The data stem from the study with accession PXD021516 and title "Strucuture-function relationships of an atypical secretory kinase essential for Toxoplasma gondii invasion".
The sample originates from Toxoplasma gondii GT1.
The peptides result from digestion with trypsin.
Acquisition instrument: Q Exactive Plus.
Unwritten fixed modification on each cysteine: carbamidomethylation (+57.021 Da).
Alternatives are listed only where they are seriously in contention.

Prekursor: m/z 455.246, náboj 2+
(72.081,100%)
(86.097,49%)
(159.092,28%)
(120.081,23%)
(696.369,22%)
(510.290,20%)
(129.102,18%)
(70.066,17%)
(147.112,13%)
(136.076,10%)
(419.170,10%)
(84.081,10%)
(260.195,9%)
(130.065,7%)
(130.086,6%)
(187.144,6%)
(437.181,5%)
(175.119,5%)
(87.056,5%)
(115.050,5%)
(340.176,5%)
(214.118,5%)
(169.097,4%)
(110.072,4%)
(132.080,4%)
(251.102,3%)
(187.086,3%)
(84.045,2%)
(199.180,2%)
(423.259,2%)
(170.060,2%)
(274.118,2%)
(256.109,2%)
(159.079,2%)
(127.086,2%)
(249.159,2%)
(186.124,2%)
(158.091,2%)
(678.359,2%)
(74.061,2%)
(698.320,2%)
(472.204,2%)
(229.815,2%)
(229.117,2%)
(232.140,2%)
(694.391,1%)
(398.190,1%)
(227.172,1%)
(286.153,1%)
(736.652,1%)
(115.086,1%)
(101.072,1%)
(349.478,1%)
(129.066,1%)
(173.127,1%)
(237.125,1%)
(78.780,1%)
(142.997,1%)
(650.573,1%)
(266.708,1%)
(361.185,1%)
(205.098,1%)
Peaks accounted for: immonium V (72.081); immonium K-NH3 (84.081); immonium L/I (86.097); a2 (87.056); b2 (115.050); y1-H2O (129.102); y1-NH3 (130.086); immonium Y (136.076); y1 (147.112); immonium W (159.092); a3 (186.124); b3 (214.118); SY internal (251.102); WS-H2O internal (256.109); y2 (260.195); WS internal (274.118); VW internal (286.153); y5-NH3++ (340.176); WSY-H2O internal (419.170); y3 (423.259); WSY internal (437.181); y4 (510.290); y5-H2O (678.359); y5 (696.369)
Best candidate: GGVWSYLK (99%)
Elemental formula: C44H64N10O11 | Theoretical neutral mass: 908.4756 Da | Share of listed intensity explained: 74% | Cleavages seen: 6 of 7 | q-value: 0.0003 | Source protein: Putative sortilin (TGGT1_290160, S7UPZ2) | Protein positions: 529-536 | Protein's organism: Toxoplasma gondii | Observed mass: 908.477 Da | Order not fixed by the main ion series: none